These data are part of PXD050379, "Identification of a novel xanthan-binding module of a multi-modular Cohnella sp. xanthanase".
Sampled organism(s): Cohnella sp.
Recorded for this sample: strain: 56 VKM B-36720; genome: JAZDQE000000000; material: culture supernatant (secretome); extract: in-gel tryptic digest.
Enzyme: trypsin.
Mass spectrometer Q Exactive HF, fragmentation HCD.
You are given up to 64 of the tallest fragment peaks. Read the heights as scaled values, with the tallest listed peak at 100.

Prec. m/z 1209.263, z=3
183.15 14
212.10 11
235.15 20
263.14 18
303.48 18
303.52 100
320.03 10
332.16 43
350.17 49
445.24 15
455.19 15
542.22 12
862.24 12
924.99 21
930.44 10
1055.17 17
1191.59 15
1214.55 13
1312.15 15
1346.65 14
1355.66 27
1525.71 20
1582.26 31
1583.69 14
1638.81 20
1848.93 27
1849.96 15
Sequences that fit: {"VYSLPNQDSPIFEGETPILGLDVW(diox)EHAYYLK": 0.35}
Peak labels:
- 212.10: PN internal
- 235.15: a2
- 263.14: b2
- 332.16: b3-18
- 350.17: b3
- 445.24: b4-18
- 542.22: PNQDS internal
- 924.99: y15^2+
- 1346.65: y23-17^2+
- 1525.71: y12
- 1582.26: y27^2+
- 1638.81: y13
- 1848.93: y15